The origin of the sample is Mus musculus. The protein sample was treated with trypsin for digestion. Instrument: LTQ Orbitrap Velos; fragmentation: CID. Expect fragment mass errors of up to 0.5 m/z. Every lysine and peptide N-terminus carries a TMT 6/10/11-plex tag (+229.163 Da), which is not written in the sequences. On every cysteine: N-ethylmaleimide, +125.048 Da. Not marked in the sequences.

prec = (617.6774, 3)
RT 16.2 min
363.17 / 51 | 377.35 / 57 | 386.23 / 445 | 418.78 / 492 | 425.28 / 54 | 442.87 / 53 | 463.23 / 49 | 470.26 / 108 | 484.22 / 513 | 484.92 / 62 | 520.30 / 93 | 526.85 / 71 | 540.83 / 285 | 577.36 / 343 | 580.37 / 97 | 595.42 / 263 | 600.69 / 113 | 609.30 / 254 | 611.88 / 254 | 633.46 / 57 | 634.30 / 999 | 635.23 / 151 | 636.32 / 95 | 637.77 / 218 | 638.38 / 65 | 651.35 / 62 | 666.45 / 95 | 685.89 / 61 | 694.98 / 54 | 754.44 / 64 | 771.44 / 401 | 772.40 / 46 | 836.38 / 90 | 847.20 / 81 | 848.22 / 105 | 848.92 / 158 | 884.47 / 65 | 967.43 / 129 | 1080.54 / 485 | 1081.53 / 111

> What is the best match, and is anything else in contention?
- NHVAGQMLHGGGSK: 99%

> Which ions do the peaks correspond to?
386.23: y6^2, 418.78: b6^2, 442.87: y7^2, 484.22: b7^2, 520.30: y3, 540.83: b8^2, 577.36: y4, 580.37: b3, 609.30: b9^2, 611.88: parent-H2O^3, 633.46: b4-H2O, 634.30: y5, 635.23: y5 13C, 637.77: b10^2, 651.35: b4, 666.45: b11^2, 694.98: b12^2, 771.44: y6, 772.40: y6 13C, 836.38: b6, 884.47: y7, 967.43: b7, 1080.54: b8, 1081.53: b8 13C